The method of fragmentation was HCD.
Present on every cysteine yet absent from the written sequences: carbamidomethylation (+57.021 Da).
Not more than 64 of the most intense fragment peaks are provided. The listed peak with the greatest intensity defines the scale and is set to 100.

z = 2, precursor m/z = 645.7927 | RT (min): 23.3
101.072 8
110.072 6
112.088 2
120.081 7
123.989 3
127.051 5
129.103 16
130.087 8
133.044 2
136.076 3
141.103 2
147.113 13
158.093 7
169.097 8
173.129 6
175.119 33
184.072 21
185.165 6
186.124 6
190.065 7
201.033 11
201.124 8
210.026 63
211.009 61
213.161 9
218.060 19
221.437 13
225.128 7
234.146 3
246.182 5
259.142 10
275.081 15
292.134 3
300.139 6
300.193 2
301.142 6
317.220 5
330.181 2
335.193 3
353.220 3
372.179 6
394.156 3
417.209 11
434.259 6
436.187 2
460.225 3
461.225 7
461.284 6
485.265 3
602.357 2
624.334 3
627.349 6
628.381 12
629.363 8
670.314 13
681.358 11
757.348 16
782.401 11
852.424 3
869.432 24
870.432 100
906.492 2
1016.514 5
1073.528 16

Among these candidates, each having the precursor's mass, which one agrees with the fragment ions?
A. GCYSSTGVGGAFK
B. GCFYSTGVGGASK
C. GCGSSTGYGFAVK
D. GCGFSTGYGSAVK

D

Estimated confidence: 0.99
Identified fragments: y1 147.113, y2 246.182, y3 317.220, y6 624.334, y7 681.358, y8 782.401, y9 869.432, y10 1016.514, y11 1073.528, b2 218.060, b3 275.081, y1-H2O 129.103, y1-NH3 130.087, y3-NH3 300.193, y9-NH3 852.424, a2 190.065, F immonium 120.081, C(cam) immonium 133.044, Y immonium 136.076